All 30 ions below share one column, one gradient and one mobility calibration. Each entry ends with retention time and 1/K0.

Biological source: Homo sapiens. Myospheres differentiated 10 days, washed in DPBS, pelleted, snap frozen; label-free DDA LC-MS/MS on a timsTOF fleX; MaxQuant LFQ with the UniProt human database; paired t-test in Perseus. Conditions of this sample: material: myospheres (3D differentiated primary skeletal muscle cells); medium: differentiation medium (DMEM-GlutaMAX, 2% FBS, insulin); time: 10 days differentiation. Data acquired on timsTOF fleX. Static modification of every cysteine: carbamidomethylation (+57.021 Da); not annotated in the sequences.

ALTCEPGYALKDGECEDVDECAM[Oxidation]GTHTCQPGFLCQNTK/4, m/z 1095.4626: 24.8 min, 1/K0 1.017
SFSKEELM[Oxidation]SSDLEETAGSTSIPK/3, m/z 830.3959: 23.9 min, 1/K0 1.037
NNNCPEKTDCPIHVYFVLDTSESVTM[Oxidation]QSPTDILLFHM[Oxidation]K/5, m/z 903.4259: 36.3 min, 1/K0 1.050
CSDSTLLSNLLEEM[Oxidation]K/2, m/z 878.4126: 35.9 min, 1/K0 1.099
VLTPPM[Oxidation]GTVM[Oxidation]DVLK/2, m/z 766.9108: 28.3 min, 1/K0 1.062
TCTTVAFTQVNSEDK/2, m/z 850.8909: 20.6 min, 1/K0 1.041
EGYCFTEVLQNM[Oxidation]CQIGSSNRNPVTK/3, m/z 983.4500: 29.8 min, 1/K0 1.082
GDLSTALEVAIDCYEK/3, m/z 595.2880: 39.5 min, 1/K0 0.857
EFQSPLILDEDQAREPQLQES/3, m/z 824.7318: 32.8 min, 1/K0 0.937
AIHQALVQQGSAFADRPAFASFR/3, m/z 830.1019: 27.7 min, 1/K0 1.069
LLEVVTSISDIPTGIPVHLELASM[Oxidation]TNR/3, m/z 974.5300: 40.5 min, 1/K0 1.042
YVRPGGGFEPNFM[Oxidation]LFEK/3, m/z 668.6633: 32.5 min, 1/K0 0.885
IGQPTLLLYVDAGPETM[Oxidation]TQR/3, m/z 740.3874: 35.7 min, 1/K0 0.946
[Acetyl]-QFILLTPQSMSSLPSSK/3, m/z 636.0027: 32.5 min, 1/K0 0.911
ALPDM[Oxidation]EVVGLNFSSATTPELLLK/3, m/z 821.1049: 40.5 min, 1/K0 1.060
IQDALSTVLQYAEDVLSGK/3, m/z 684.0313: 42.2 min, 1/K0 0.916
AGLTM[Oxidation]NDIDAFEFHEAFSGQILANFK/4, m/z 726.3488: 40.3 min, 1/K0 0.941
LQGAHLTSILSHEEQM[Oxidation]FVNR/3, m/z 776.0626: 30.5 min, 1/K0 0.902
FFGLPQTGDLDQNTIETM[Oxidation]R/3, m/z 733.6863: 34.5 min, 1/K0 0.923
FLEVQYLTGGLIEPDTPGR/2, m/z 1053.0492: 39.1 min, 1/K0 1.176
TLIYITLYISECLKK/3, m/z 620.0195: 41.5 min, 1/K0 0.880
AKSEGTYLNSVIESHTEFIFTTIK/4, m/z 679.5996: 36.9 min, 1/K0 0.896
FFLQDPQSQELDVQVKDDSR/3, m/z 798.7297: 29.9 min, 1/K0 0.992
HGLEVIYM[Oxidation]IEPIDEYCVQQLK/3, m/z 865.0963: 35.0 min, 1/K0 1.035
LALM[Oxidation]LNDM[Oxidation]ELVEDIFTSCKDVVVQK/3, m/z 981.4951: 41.4 min, 1/K0 1.163
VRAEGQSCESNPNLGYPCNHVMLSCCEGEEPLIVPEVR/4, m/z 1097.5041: 30.7 min, 1/K0 0.975
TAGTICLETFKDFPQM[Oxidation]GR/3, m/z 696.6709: 30.1 min, 1/K0 0.886
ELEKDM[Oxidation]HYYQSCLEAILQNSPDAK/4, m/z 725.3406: 32.9 min, 1/K0 0.962
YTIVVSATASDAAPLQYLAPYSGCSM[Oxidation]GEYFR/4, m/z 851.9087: 39.4 min, 1/K0 1.050
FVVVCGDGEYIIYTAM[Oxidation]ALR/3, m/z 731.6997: 38.9 min, 1/K0 0.961